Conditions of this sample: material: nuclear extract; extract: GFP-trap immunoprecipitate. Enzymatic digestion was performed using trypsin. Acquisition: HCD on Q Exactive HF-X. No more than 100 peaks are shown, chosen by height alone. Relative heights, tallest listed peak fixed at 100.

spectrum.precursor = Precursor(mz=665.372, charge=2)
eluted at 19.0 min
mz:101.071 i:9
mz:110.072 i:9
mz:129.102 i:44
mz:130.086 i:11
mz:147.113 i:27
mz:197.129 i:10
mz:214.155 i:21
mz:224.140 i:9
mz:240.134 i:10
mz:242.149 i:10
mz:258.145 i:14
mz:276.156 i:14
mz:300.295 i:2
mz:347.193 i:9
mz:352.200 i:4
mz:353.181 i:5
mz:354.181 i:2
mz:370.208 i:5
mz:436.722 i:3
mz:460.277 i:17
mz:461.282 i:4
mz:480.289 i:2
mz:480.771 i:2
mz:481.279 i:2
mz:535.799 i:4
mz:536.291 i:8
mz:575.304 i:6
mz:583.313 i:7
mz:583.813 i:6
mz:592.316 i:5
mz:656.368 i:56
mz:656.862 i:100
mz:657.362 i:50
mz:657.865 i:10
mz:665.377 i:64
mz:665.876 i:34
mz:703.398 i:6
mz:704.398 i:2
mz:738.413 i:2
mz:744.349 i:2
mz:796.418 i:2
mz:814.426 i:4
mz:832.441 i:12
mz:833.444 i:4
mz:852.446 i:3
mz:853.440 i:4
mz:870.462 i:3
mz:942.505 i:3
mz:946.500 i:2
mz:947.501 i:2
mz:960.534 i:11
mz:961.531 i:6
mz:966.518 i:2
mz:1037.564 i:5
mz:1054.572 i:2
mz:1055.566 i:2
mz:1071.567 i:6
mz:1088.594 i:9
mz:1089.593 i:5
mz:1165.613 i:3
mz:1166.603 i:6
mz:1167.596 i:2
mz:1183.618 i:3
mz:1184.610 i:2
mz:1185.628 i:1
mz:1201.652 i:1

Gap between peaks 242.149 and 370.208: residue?
Measured gap 128.059 versus residue mass 128.059: a match to glutamine (Q).

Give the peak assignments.
101.071: a1 | 129.102: y1-H2O | 130.086: y1-NH3 | 147.113: y1 | 214.155: a2 | 224.140: b2-H2O | 242.149: b2 | 258.145: y2-H2O | 276.156: y2 | 347.193: y3 | 352.200: y6++ | 353.181: b3-NH3 | 354.181: b3-NH3 isotope | 370.208: b3 | 460.277: y4 | 461.282: y4 isotope | 480.289: b4-H2O | 480.771: y8++ | 481.279: b4-NH3 | 535.799: y9-H2O++ | 536.291: y9-NH3++ | 575.304: y5 | 583.313: b10-H2O++ | 583.813: b10-H2O++ isotope | 592.316: b10++ | 656.368: precursor-H2O++ | 656.862: precursor-NH3++ | 657.362: precursor-NH3++ isotope | 657.865: precursor-NH3++ 2nd isotope | 703.398: y6 | 704.398: y6 isotope | 738.413: b6-NH3 | 814.426: y7-H2O | 832.441: y7 | 833.444: y7 isotope | 852.446: b7-H2O | 853.440: b7-NH3 | 870.462: b7 | 960.534: y8 | 961.531: y8 isotope | 966.518: b8-NH3 | 1037.564: b9-NH3 | 1071.567: y9-NH3 | 1088.594: y9 | 1089.593: y9 isotope | 1165.613: b10-H2O | 1166.603: b10-NH3 | 1167.596: b10-NH3 isotope | 1183.618: b10

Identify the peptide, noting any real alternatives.
QLQKEKDLAEK (99%)

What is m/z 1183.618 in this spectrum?
The signal at m/z 1183.618 corresponds to b10, namely the first 10 residues (QLQKEKDLAE), charge 1+.

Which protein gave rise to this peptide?
U4/U6.U5 tri-snRNP-associated protein 1 (Sart1, Q9Z315), residues 209 to 219.

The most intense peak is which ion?
m/z 656.862 is due to precursor-NH3++, that is, the whole peptide after loss of ammonia.